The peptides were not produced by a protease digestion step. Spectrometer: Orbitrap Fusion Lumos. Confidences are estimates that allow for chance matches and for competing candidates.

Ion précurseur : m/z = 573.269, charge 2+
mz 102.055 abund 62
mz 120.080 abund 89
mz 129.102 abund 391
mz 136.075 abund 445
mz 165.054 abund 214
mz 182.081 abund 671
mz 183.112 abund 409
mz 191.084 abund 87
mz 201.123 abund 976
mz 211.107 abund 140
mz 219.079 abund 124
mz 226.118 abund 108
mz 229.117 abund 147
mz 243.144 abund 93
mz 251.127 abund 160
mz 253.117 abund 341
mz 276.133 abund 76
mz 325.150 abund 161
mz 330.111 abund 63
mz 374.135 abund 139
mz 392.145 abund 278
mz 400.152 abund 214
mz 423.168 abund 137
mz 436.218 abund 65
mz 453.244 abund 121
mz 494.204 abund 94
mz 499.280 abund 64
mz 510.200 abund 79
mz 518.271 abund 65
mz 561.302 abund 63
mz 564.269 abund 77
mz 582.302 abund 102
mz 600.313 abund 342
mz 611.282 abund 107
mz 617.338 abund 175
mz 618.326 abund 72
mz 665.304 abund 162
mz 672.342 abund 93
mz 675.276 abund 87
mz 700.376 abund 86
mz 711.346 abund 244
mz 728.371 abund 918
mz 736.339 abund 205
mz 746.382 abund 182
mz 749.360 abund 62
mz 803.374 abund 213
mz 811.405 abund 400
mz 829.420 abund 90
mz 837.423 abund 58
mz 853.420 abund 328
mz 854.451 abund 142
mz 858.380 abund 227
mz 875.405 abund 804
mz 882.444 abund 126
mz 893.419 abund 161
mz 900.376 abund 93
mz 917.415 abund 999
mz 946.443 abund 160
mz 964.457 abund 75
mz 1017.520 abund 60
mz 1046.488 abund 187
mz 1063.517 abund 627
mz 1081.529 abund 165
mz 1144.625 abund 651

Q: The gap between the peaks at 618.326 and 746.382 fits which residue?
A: The gap amounts to 128.056; the matching residue is glutamine (Q) at residue mass 128.059.

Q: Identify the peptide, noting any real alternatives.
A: EVNKFQM(+15.99)AY (confidence 99%)

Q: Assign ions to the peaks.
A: a1 (102.055) | Imm-F (120.080) | Imm-Y (136.075) | y1 (182.081) | int M(+15.99)A-CO (191.084) | a2 (201.123) | b2-H2O (211.107) | int M(+15.99)A (219.079) | b2 (229.117) | int NK (243.144) | y2 (253.117) | int FQ (276.133) | b3-H2O (325.150) | y3 (400.152) | int FQM(+15.99) (423.168) | b4-H2O (453.244) | int FQM(+15.99)A (494.204) | y4-H2O (510.200) | int NKFQ (518.271) | p-H2O²⁺ (564.269) | b5-H2O (600.313) | y5-CH4SO (611.282) | b5 (618.326) | y5 (675.276) | b6-H2O (728.371) | b6 (746.382) | y6 (803.374) | b7-CH4SO (829.420) | y7-CH4SO (853.420) | b7-H2O (875.405) | b7 (893.419) | y7-NH3 (900.376) | y7 (917.415) | b8-H2O (946.443) | b8 (964.457)

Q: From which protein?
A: Signal recognition particle 14 kDa protein (SRP14, P37108, Homo sapiens), residues 75 to 83.

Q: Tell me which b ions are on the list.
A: b2, b5, b6, b7 and b8.

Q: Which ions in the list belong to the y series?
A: y1, y2, y3, y5, y6 and y7.